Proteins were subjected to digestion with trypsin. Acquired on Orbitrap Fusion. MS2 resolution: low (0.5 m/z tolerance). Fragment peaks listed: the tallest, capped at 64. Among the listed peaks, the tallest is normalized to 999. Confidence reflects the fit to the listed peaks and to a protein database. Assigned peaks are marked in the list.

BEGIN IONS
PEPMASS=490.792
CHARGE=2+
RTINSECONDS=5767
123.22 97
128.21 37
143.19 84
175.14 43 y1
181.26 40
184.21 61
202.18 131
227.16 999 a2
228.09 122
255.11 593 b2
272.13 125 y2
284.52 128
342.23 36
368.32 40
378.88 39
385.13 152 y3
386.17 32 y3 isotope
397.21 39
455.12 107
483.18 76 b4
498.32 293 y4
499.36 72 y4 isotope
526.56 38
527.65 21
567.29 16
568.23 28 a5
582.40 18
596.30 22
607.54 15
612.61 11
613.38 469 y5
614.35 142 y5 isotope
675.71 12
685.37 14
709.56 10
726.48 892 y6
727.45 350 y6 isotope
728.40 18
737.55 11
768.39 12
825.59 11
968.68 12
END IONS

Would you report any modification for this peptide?
Affirmative: an acetaldehyde adduct on the N-terminus.

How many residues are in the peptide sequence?
8 amino acid residues.

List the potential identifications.
1. (+26)-EVIDIIPR - highly likely, 90%

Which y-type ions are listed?
y1, y2, y3, y4, y5 and y6.

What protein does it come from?
Cytochrome f (petA, P56771), residues 237 to 244; the same sequence is also encoded elsewhere (other genes: 1).

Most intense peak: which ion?
m/z 227.16 is assigned as a2, that is, the first 2 residues (EV), charge 1+, minus CO.